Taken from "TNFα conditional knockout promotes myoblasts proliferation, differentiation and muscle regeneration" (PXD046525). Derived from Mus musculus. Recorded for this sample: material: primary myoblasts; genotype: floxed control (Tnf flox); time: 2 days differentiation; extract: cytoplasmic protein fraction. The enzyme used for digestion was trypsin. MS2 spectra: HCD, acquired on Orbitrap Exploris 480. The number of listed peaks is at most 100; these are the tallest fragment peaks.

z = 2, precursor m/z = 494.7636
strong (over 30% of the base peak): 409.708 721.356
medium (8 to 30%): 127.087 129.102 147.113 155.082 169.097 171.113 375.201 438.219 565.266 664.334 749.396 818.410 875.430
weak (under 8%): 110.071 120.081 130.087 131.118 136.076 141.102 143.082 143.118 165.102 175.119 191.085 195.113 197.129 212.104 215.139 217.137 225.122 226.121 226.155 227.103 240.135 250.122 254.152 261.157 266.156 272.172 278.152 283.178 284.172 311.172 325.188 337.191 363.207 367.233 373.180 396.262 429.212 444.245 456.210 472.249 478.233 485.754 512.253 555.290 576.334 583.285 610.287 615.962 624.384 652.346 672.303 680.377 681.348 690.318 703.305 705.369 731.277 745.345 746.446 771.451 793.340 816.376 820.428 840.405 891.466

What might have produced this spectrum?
{"LGPGVSDICK": 0.99}

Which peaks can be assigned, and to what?
- y8^2, 409.71
- y7, 721.36
- y9, 875.43
- y5, 565.27
- y8, 818.41
- internal GP, 155.08
- y9^2, 438.22
- y1-H2O, 129.10
- y1, 147.11
- internal GP-CO, 127.09
- y6, 664.33
- b2, 171.11
- internal PGVSD, 456.21
- a2, 143.12
- y2, 250.12
- y3, 363.21
- y1-NH3, 130.09
- internal PGV, 254.15
- internal GPG, 212.10
- y4, 478.23
- y9-H2O^2, 429.21
- internal GPGV, 311.17
- precursor-H2O^2, 485.75
- b4, 325.19

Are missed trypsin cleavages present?
Zero.

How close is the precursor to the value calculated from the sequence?
By calculation the m/z is 494.7602, which means an error of +6.8 ppm.

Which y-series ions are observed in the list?
y1, y2, y3, y4, y5, y6, y7, y8 and y9.

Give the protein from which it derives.
Prosaposin (Psap, Q61207), residues 232 to 241.